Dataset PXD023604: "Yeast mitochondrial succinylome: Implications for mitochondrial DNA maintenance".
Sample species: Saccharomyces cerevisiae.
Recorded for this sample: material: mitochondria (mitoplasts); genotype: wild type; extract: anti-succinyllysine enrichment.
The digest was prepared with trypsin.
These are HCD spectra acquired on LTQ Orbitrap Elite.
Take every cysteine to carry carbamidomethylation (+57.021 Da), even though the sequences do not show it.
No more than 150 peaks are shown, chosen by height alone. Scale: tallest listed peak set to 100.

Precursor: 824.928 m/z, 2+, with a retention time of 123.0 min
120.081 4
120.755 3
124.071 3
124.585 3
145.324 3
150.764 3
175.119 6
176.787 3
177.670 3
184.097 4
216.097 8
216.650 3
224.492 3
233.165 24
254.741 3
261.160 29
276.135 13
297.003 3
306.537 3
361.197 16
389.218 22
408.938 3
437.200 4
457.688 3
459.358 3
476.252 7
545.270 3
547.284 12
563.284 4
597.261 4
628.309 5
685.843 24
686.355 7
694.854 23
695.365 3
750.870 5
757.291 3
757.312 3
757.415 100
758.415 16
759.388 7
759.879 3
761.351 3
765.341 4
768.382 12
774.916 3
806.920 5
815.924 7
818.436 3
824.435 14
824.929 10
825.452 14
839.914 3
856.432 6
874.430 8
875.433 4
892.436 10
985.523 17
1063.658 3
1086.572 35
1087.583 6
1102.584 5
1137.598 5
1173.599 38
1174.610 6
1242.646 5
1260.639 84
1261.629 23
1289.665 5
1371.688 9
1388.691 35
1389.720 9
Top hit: IFQSSTK[+100.0160]PLWWR [99%]
Modifications: succinylation on K7 | Formula: C79H113N19O20 | Calculated mass: 1647.8409 Da | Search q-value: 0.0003 | From protein: Cytochrome c oxidase subunit 7, mitochondrial (COX7, P10174) | Precursor neutral mass: 1647.841 Da | Order taken from the database: P8-L9
Peaks accounted for: F immonium (120.08), y(1) (175.12), int QS (216.10), a(2) (233.17), b(2) (261.16), int FQ (276.14), y(2) (361.20), b(3) (389.22), b(4) (476.25), b(5)-H2O (545.27), y(3) (547.28), b(5) (563.28), y(10)-H2O²⁺ (685.84), y(10)²⁺ (694.85), y(5) (757.42), y(5) iso1 (758.42), y(11)-H2O²⁺ (759.39), y(11)-NH3²⁺ (759.88), y(11)²⁺ (768.38), precursor-H2O²⁺ (815.92), precursor²⁺ (824.93), b(7)-H2O (874.43), b(7)-H2O iso1 (875.43), b(7) (892.44), y(6) (985.52), y(7) (1086.57), y(7) iso1 (1087.58), b(9) (1102.58), y(8) (1173.60), y(8) iso1 (1174.61), y(9)-H2O (1242.65), y(9) (1260.64), y(10)-NH3 (1371.69), y(10) (1388.69)